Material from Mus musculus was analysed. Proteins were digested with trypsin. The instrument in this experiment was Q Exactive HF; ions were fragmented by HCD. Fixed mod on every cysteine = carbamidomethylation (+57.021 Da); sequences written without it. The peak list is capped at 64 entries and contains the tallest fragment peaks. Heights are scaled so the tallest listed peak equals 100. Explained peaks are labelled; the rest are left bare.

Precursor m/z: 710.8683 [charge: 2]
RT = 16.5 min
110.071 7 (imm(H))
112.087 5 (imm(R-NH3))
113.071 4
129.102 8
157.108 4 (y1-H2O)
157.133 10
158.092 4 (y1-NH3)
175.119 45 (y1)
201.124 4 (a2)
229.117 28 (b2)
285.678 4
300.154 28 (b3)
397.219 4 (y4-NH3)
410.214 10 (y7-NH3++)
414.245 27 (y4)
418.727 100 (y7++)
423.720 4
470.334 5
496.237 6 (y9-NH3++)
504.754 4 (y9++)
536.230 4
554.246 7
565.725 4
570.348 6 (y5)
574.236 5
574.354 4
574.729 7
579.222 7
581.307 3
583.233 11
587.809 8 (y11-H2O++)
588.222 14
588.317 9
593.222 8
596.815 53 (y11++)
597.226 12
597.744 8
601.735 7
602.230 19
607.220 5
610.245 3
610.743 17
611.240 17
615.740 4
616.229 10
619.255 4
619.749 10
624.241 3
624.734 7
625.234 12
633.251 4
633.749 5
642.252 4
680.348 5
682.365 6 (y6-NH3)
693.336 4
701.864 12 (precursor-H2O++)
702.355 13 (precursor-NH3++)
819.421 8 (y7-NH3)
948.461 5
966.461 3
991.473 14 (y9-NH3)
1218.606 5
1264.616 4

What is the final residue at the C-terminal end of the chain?
R = arginine.

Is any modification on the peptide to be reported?
No, none.

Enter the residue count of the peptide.
The peptide is 13 residues long.

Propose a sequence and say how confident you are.
1) LDAIGDHERPAAR [99%]

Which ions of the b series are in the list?
b2 and b3.